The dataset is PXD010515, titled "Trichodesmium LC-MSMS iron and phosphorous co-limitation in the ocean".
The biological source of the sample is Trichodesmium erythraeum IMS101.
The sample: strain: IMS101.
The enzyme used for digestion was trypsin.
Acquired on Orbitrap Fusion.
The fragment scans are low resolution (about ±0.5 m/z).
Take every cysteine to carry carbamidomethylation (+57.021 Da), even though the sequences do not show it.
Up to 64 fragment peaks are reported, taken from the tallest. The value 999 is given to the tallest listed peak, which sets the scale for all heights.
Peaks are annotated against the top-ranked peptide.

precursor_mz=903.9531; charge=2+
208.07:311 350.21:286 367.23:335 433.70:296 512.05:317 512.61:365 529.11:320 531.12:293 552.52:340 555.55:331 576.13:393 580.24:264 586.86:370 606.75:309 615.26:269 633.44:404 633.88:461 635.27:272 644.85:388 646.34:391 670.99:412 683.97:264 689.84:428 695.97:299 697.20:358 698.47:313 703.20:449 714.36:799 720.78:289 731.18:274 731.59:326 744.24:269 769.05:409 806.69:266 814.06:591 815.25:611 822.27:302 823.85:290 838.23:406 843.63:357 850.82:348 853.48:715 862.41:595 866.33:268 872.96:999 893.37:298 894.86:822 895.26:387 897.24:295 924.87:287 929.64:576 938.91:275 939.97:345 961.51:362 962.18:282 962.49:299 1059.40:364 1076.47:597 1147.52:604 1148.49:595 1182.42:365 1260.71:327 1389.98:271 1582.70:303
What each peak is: 894.86 is precursor-18^2+; 714.36 is b7-17; 1147.52 is y11; 1076.47 is y10; 961.51 is y9; 1260.71 is y12; 529.11 is b5-18; 208.07 is b2-18; 731.18 is b7
Proposed peptide: QPASYIADTTTANAQVR - probable
Mods: none
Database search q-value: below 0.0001
Protein match: magnesium chelatase (Tery_3224, Q10ZI2)
Taxon: Trichodesmium erythraeum
Neutral mass: 1805.892 Da
Order taken from the database: Q1-Y5, T9-R17